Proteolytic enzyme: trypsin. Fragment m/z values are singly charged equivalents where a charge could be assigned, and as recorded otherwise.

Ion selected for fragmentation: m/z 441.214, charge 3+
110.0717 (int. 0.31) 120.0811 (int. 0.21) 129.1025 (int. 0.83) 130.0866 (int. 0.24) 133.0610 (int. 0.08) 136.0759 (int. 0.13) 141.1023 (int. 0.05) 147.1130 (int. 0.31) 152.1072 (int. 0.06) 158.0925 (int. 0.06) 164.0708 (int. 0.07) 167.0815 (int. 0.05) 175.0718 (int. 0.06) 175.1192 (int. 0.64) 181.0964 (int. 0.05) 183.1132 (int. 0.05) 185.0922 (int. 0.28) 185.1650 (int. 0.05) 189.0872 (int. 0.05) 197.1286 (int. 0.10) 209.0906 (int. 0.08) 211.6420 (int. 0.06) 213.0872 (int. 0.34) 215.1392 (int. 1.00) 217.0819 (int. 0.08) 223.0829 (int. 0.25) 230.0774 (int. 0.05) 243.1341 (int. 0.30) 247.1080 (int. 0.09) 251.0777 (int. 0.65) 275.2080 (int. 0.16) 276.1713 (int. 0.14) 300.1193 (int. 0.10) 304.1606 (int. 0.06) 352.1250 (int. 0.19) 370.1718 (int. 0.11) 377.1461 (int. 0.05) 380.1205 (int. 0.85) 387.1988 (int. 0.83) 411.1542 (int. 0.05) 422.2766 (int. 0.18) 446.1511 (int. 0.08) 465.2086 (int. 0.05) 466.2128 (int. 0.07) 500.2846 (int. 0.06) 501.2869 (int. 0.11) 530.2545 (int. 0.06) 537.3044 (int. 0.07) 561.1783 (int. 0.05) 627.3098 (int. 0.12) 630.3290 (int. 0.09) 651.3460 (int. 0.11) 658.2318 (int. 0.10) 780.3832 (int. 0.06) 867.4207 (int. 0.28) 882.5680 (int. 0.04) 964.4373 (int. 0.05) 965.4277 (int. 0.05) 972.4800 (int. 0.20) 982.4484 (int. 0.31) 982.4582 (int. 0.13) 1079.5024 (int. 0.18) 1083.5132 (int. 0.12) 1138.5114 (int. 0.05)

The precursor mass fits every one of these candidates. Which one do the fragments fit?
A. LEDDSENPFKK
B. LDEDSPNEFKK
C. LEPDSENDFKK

C
Count the b and y ions that match: 6 for A, 4 for B and 11 for C.

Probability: 0.99
Peaks accounted for: 120.0811 = F immonium, 129.1025 = y1-18, 130.0866 = y1-17, 147.1130 = y1, 211.6420 = y3^2, 215.1392 = a2, 243.1341 = b2, 275.2080 = y2, 300.1193 = internal PDS, 377.1461 = internal NDF, 422.2766 = y3, 446.1511 = internal DSEN, 537.3044 = y4, 651.3460 = y5, 658.2318 = internal PDSEND, 780.3832 = y6, 867.4207 = y7, 964.4373 = y8-18, 965.4277 = y8-17, 982.4484 = y8, 1079.5024 = y9